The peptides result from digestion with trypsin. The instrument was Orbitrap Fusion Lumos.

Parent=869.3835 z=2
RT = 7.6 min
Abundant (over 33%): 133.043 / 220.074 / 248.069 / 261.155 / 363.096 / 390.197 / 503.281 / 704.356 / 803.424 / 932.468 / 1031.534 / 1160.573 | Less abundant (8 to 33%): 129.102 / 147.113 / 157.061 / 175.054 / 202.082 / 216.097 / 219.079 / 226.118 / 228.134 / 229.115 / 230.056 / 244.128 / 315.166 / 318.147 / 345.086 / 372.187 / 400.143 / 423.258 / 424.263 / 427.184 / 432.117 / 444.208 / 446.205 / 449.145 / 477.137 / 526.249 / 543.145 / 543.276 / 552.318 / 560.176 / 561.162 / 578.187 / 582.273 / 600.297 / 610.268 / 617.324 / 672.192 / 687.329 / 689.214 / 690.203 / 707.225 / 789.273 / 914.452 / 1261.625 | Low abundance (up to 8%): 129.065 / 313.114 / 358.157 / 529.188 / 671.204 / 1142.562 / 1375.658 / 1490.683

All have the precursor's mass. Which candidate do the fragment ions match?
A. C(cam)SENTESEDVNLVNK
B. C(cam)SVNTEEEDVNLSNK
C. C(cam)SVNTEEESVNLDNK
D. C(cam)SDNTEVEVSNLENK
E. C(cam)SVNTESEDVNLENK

Answer: D

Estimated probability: 99%
Assignments: [(129.102, "y1-H2O+"), (133.043, "a1+"), (147.113, "y1+"), (202.082, "int SN"), (216.097, "int NT"), (220.074, "a2+"), (228.134, "int NL"), (229.115, "int EV"), (230.056, "b2-H2O+"), (244.128, "y2-NH3+"), (248.069, "b2+"), (261.155, "y2+"), (315.166, "int SNL"), (345.086, "b3-H2O+"), (358.157, "int EVE"), (363.096, "b3+"), (372.187, "y3-H2O+"), (390.197, "y3+"), (444.208, "int NTEV"), (449.145, "a4+"), (477.137, "b4+"), (503.281, "y4+"), (560.176, "b5-H2O+"), (561.162, "b5-NH3+"), (578.187, "b5+"), (600.297, "y5-NH3+"), (617.324, "y5+"), (687.329, "y6-NH3+"), (689.214, "b6-H2O+"), (690.203, "b6-NH3+"), (704.356, "y6+"), (707.225, "b6+"), (789.273, "b7-NH3+"), (803.424, "y7+"), (914.452, "y8-H2O+"), (932.468, "y8+"), (1031.534, "y9+"), (1142.562, "y10-H2O+"), (1160.573, "y10+"), (1261.625, "y11+"), (1375.658, "y12+"), (1490.683, "y13+")]